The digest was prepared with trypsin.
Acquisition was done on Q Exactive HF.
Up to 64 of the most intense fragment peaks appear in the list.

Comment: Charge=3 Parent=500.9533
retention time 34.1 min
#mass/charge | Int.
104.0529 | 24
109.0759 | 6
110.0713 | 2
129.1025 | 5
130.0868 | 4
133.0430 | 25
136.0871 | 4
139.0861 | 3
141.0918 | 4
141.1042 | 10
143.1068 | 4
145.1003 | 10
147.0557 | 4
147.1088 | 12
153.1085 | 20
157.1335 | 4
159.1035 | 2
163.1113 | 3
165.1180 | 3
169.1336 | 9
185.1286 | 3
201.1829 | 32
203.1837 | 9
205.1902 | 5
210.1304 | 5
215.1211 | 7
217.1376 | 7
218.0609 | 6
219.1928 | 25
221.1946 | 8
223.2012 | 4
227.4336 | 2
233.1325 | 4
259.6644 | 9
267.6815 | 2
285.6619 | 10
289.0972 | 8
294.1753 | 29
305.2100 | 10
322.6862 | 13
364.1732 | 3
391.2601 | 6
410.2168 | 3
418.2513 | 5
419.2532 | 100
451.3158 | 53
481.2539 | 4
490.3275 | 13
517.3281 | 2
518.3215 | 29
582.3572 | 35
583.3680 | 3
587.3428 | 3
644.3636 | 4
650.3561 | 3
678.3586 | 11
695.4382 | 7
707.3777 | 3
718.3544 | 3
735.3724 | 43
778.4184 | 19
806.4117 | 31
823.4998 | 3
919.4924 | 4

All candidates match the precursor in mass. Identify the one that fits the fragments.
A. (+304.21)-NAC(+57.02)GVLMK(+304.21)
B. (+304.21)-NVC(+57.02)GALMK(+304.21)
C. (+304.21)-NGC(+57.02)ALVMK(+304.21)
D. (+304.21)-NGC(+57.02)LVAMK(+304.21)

B, i.e. (+304.21)-NVC(+57.02)GALMK(+304.21). Looking at matched b and y ions, we get 6 for A, 9 for B, 4 for C and 4 for D.

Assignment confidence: secure
Interpreted peaks:
immonium M	104.0529
immonium C(cam)	133.0430
AL-CO internal	157.1335
AL internal	185.1286
C(+57.02)GA internal	289.0972
tag ion	305.2100
a1	391.2601
b1	419.2532
y1	451.3158
a2	490.3275
b2	518.3215
y2	582.3572
a3	650.3561
y3	695.4382
a4	707.3777
b4	735.3724
a5	778.4184
b5	806.4117
y5	823.4998
b6	919.4924